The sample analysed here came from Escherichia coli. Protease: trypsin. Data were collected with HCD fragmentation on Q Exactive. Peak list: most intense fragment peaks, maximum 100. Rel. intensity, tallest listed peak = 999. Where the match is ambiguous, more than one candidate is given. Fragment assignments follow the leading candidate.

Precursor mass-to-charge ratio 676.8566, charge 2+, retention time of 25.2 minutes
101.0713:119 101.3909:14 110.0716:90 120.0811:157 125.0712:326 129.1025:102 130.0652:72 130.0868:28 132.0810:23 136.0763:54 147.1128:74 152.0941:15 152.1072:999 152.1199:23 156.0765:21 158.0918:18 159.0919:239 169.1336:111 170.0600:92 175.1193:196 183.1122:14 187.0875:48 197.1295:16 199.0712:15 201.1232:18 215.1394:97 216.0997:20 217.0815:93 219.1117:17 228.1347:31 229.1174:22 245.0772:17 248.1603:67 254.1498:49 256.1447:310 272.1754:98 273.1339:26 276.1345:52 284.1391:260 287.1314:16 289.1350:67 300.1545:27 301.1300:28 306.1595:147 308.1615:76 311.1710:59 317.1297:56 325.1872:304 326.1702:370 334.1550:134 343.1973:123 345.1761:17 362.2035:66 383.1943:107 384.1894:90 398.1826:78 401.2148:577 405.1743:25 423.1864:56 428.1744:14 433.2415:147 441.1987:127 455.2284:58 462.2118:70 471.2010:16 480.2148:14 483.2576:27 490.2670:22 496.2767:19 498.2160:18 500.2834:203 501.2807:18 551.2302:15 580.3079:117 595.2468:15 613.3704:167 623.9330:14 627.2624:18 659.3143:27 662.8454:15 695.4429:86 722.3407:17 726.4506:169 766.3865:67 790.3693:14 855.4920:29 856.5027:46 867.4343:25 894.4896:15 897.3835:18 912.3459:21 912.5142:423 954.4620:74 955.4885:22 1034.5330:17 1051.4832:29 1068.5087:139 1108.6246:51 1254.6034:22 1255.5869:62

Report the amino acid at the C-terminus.
Arginine, R.

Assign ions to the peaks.
401.2148 y_3; 912.5142 y_8; 326.1702 internal VPE; 500.2834 y_4; 175.1193 y_1; 726.4506 y_6; 613.3704 y_5; 441.1987 b_3; 383.1943 internal EK[Crotonyl]G; 217.0815 a_2; 384.1894 y_3-NH3; 308.1615 internal VPE-H2O; 423.1864 b_3-H2O; 855.4920 y_7; 300.1545 internal GEL; 483.2576 y_4-NH3; 496.2767 internal K[Crotonyl]GEL; 158.0918 y_1-NH3; 498.2160 b_4; 627.2624 b_5; 722.3407 b_6-H2O; 245.0772 b_2

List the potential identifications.
DEK[Crotonyl]GELLVPER
Assignment confidence: 0.99

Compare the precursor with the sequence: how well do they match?
The m/z calculates to 676.8564, so the error is +0.2 ppm.

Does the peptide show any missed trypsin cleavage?
There are none.